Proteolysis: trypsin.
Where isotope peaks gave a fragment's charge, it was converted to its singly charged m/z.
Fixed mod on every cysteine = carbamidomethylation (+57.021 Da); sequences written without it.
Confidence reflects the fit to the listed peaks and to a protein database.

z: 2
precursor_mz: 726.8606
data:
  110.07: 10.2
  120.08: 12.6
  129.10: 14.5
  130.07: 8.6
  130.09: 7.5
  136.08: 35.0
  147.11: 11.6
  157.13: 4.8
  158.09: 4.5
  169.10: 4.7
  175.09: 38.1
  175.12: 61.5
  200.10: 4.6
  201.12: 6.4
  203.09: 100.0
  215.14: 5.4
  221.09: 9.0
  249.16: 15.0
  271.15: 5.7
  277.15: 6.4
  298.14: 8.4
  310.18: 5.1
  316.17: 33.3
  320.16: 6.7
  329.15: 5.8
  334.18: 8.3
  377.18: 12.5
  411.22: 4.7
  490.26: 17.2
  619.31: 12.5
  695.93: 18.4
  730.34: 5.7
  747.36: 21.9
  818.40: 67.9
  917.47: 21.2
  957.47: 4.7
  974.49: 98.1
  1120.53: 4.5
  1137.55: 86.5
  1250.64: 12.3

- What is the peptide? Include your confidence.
  MAIYGVAQEISDR [secure, 99%]

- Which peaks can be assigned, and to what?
  immonium Y: 136.08
y1-NH3: 158.09
a2: 175.09
y1: 175.12
int AQ: 200.10
int IS: 201.12
b2: 203.09
int YG: 221.09
int IY-CO: 249.16
int IY: 277.15
b3: 316.17
int YGV: 320.16
int AQE: 329.15
int IYG: 334.18
y3: 377.18
y4: 490.26
y5: 619.31
y6-NH3: 730.34
y6: 747.36
y7: 818.40
y8: 917.47
y9-NH3: 957.47
y9: 974.49
y10-NH3: 1120.53
y10: 1137.55
y11: 1250.64

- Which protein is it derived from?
  sphinganine-1-phosphate aldolase (SFRICE_005339, A0A2H1VXE7, Spodoptera frugiperda), residues 579 to 591; number of other genes with the same peptide: 1.